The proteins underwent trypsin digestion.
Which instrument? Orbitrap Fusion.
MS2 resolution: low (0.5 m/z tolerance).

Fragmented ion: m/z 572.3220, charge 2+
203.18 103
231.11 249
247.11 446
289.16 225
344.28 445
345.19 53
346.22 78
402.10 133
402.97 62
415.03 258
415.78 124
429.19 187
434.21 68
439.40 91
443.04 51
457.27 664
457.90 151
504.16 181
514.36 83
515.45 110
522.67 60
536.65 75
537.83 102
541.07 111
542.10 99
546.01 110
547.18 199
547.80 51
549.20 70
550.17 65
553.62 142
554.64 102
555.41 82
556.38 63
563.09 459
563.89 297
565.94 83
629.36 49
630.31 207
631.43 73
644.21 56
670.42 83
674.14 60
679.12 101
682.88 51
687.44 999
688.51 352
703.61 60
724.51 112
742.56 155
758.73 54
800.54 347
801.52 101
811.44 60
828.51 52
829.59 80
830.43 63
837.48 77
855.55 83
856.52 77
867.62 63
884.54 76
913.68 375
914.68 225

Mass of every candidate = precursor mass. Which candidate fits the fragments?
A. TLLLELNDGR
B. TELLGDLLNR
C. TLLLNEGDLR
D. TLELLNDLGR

TELLGDLLNR, labeled B. b and y ion matches: 1 for A, 14 for B, 4 for C and 5 for D.

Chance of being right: 0.99
Ion assignments: 289.16: y2, 402.10: y3, 515.45: y4, 630.31: y5, 687.44: y6, 800.54: y7, 913.68: y8, 231.11: b2, 344.28: b3, 457.27: b4, 514.36: b5, 629.36: b6, 742.56: b7, 855.55: b8, 670.42: y6-NH3, 439.40: b4-H2O, 724.51: b7-H2O, 837.48: b8-H2O, 203.18: a2, 429.19: a4, 563.09: parent-H2O++, 631.43: y5 isotope, 688.51: y6 isotope, 801.52: y7 isotope, 914.68: y8 isotope